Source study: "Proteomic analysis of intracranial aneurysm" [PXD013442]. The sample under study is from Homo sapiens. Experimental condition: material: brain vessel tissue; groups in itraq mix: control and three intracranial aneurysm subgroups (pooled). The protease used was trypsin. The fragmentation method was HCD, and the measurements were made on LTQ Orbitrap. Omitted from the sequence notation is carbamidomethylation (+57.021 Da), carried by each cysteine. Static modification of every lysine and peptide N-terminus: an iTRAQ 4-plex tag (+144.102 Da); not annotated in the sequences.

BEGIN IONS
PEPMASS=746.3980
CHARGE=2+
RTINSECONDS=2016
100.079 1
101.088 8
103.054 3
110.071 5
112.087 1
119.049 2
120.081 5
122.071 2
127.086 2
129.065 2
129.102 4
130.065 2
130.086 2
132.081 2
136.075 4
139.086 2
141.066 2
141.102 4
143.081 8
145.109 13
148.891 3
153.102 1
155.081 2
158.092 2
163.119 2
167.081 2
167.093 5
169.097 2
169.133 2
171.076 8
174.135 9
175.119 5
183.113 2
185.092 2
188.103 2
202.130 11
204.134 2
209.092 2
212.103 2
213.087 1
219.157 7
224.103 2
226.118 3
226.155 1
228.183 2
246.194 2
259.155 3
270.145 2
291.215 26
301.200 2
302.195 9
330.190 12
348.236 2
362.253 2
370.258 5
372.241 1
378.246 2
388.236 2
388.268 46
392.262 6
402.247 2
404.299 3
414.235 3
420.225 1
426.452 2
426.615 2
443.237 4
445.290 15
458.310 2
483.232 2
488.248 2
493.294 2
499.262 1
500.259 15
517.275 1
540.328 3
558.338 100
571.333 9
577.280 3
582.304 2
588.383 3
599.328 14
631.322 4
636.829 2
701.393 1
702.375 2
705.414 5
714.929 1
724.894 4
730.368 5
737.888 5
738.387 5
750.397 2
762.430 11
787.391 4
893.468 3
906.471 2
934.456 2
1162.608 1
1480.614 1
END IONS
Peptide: GQP[+15.9949]GVMGFP[+15.9949]GPK
How sure: fairly high
Molecular formula: C61[13C]6H106N16[15N]2O18S | Theoretical neutral mass: 1490.7795 Da | Error: +1.3 ppm | Cleavages seen: 11 of 11 | Order not shown by the fragments: none
Annotated peaks: 120.081 imm F, 127.086 internal GP-CO, 143.081 internal P[+15.9949]G-CO, 145.109 tag ion, 155.081 internal GP, 171.076 internal P[+15.9949]G, 174.135 a1, 202.130 b1, 270.145 internal P[+15.9949]GV, 291.215 y1, 302.195 a2, 330.190 b2, 370.258 y2-H2O, 388.268 y2, 443.237 b3, 445.290 y3, 483.232 b4-NH3, 500.259 b4, 540.328 y4-H2O, 558.338 y4, 571.333 a5, 582.304 b5-NH3, 599.328 b5, 702.375 a6, 730.368 b6, 737.888 precursor-NH3 2+, 738.387 precursor-NH3 2+ M+1, 762.430 y6, 787.391 b7, 893.468 y7, 934.456 b8, 1162.608 y10